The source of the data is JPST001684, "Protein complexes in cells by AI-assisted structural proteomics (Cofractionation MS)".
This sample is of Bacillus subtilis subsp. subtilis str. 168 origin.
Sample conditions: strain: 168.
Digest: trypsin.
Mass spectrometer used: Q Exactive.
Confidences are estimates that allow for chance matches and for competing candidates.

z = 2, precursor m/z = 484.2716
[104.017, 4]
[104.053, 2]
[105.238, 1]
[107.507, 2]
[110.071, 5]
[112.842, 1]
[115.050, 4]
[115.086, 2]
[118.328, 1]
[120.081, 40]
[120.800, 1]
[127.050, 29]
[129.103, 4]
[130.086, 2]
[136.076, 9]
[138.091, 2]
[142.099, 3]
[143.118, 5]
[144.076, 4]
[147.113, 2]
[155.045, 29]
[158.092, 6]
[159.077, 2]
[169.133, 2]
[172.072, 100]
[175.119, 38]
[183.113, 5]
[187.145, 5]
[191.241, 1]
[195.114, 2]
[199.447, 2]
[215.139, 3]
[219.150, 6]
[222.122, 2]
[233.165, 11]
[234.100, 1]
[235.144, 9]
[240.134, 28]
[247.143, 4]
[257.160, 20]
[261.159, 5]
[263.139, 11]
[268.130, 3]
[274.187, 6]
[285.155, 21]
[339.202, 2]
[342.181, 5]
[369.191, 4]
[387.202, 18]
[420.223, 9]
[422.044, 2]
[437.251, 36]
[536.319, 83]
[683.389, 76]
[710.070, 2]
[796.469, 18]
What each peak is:
120.081	F immonium
136.076	Y immonium
144.076	a2
155.045	b2-NH3
158.092	y1-NH3
172.072	b2
175.119	y1
219.150	internal-FV-CO
233.165	internal-LF-CO
235.144	internal-VY-CO
247.143	internal-FV
257.160	a3
261.159	internal-LF
263.139	internal-VY
268.130	b3-NH3
274.187	y2
285.155	b3
420.223	y3-NH3
437.251	y3
536.319	y4
683.389	y5
796.469	y6
Interpretation: GNLFVYVR
Chance of being right: 99%
Modified residues: none
Explained intensity: 78%
Bond coverage: 6 of 7
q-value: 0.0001
Organism: Bacillus subtilis
Measured neutral mass: 966.529 Da
Order taken from the database: G1-N2